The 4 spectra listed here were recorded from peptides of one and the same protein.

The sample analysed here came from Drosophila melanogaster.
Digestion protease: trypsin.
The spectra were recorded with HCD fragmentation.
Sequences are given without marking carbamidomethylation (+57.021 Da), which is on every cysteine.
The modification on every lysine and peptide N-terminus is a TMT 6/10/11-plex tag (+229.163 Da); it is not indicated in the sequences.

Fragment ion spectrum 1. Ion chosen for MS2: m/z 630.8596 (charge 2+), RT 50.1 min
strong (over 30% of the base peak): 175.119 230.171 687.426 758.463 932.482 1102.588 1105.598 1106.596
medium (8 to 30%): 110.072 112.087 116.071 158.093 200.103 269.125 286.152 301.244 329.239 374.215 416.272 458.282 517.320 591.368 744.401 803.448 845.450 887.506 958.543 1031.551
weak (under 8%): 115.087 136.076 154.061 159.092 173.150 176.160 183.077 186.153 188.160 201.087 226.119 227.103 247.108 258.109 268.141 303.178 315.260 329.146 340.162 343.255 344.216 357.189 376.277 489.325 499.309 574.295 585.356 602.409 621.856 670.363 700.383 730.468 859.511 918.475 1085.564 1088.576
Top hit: VSTLGAEAQR [confident, 99%]
Explained peaks: 112.087 imm. R-NH3, 158.093 y1-NH3, 175.119 y1, 183.077 int AE-H2O, 200.103 int AQ, 201.087 int AE, 230.171 whole tag, 258.109 int GAE, 286.152 y2-NH3, 301.244 a1, 303.178 y2, 329.146 int EAQ, 329.239 b1, 357.189 y3-NH3, 374.215 y3, 416.272 b2, 489.325 a3, 499.309 b3-H2O, 517.320 b3, 574.295 y5, 621.856 precursor-H2O++, 687.426 b5, 730.468 a6, 744.401 y7, 758.463 b6, 845.450 y8, 859.511 a7, 887.506 b7, 932.482 y9, 958.543 b8

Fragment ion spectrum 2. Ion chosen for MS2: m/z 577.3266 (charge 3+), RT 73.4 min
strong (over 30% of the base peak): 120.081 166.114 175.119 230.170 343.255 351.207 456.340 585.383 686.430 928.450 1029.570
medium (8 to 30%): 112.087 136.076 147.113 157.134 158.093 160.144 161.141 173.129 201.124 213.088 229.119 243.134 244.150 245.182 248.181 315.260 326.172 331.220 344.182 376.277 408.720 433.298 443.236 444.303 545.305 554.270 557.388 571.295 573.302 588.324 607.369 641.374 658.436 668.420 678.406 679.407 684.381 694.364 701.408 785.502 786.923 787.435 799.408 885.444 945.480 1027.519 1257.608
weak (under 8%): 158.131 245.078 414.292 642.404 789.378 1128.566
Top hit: ILETVEDIQERR [confident, 99%]
Explained peaks: 112.087 imm. R-NH3, 158.093 y1-NH3, 166.114 y2++, 173.129 int TV-CO, 175.119 y1, 201.124 int TV, 229.119 int VE, 230.170 whole tag, 243.134 int LE, 245.078 int ED, 315.260 a1, 326.172 int LET-H2O, 331.220 y2, 343.255 b1, 344.182 int LET, 351.207 y5++, 408.720 y6++, 443.236 y3-NH3, 456.340 b2, 557.388 a3, 571.295 y4-NH3, 573.302 y9++, 585.383 b3, 588.324 y4, 658.436 a4, 668.420 b4-H2O, 684.381 y5-NH3, 686.430 b4, 694.364 y11++, 701.408 y5, 785.502 b5, 799.408 y6-NH3, 928.450 y7-NH3, 945.480 y7, 1027.519 y8-NH3, 1029.570 b7, 1128.566 y9-NH3, 1257.608 y10-NH3

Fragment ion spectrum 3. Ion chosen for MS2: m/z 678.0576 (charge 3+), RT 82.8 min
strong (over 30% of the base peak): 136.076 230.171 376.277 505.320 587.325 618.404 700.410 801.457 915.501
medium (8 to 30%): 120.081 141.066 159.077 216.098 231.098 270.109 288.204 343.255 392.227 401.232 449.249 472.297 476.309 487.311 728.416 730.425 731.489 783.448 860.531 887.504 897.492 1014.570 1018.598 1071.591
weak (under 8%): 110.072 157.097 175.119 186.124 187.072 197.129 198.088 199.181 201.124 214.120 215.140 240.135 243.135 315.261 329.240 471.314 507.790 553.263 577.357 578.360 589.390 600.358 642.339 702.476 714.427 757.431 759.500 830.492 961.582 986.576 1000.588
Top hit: IEDITNVGTELIEK [confident, 99%]
Explained peaks: 141.066 int GT-H2O, 157.097 int VG, 159.077 int GT, 186.124 int NV-CO, 197.129 int IT-H2O, 198.088 int TN-H2O, 214.120 int NV, 215.140 int IT, 216.098 int TN, 230.171 whole tag, 231.098 int TE, 243.135 int EL, 315.261 a1, 343.255 b1, 376.277 y1, 472.297 b2, 487.311 y2-H2O, 505.320 y2, 587.325 b3, 618.404 y3, 700.410 b4, 714.427 y11-H2O++, 731.489 y4, 783.448 b5-H2O, 801.457 b5, 860.531 y5, 887.504 a6, 897.492 b6-H2O, 915.501 b6, 961.582 y6, 986.576 a7, 1000.588 y7-H2O, 1014.570 b7, 1018.598 y7, 1071.591 b8

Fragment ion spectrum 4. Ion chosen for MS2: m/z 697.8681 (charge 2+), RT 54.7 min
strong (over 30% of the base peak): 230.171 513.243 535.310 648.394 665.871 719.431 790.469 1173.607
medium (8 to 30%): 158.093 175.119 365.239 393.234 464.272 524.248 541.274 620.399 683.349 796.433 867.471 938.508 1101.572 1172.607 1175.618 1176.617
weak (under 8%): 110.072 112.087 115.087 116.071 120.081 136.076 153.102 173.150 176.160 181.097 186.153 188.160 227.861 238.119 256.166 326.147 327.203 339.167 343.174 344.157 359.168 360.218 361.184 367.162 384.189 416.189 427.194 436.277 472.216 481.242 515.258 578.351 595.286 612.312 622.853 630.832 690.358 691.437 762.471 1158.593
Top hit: YAALAAPM[Oxidation]GER [confident, 99%]
Explained peaks: 112.087 imm. R-NH3, 136.076 imm. Y, 158.093 y1-NH3, 175.119 y1, 230.171 whole tag, 256.166 int AAL, 327.203 int AALA, 343.174 y3-H2O, 344.157 y3-NH3, 361.184 y3, 365.239 a1, 393.234 b1, 436.277 a2, 464.272 b2, 535.310 b3, 541.274 y5-CH4SO, 612.312 y6-CH4SO, 620.399 a4, 648.394 b4, 665.871 precursor-CH4SO++, 683.349 y7-CH4SO, 691.437 a5, 719.431 b5, 762.471 a6, 790.469 b6, 796.433 y8-CH4SO, 867.471 y9-CH4SO, 938.508 y10-CH4SO

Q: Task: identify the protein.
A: Spectrin alpha chain (alpha-Spec, P13395).